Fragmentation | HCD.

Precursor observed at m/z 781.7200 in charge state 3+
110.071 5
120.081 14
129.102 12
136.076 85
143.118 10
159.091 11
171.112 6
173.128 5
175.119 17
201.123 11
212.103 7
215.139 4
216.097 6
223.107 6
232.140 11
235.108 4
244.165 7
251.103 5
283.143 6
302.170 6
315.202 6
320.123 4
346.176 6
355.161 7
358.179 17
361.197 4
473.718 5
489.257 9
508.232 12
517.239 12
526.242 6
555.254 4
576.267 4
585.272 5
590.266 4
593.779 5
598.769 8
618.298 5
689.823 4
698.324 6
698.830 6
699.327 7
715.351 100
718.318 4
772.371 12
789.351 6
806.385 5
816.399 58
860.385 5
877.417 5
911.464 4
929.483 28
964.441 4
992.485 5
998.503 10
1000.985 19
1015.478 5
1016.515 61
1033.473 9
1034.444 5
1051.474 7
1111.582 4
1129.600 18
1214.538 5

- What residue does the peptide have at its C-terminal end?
  R = arginine.

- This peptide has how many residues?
  It has 20 residues.

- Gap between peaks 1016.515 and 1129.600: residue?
  Delta = 113.085; match: leucine or isoleucine (L/I) (residue mass 113.084).

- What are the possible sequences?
  QSNNKYAASSYLSLTPEQWR (very strong, 99%)

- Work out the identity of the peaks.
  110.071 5 none
120.081 14 none
129.102 12 none
136.076 85 Imm-Y
143.118 10 none
159.091 11 Imm-W
171.112 6 none
173.128 5 int LS-CO
175.119 17 y1
201.123 11 int LS
212.103 7 none
215.139 4 int LT
216.097 6 b2
223.107 6 int SY-CO
232.140 11 none
235.108 4 int YA
244.165 7 none
251.103 5 int SY
283.143 6 none
302.170 6 int SLT
315.202 6 none
320.123 4 none
346.176 6 none
355.161 7 int PEQ
358.179 17 y5++
361.197 4 y2
473.718 5 b9-H2O++
489.257 9 y3
508.232 12 none
517.239 12 b10-H2O++
526.242 6 b10++
555.254 4 b5-NH3
576.267 4 none
585.272 5 none
590.266 4 none
593.779 5 none
598.769 8 b11-H2O++
618.298 5 y4
689.823 4 none
698.324 6 y5-NH3
698.830 6 b13-H2O++
699.327 7 b13-H2O++ M+1
715.351 100 y5
718.318 4 b6-NH3
772.371 12 none
789.351 6 b7-NH3
806.385 5 b7
816.399 58 y6
860.385 5 b8-NH3
877.417 5 b8
911.464 4 y7-H2O
929.483 28 y7
964.441 4 b9
992.485 5 none
998.503 10 y8-H2O
1000.985 19 none
1015.478 5 none
1016.515 61 y8
1033.473 9 b10-H2O
1034.444 5 b10-NH3
1051.474 7 b10
1111.582 4 y9-H2O
1129.600 18 y9
1214.538 5 b11

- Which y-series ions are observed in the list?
  y1, y2, y3, y4, y5, y6, y7, y8 and y9.

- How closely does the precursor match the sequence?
  A theoretical m/z of 781.7170 puts the error at +3.9 ppm.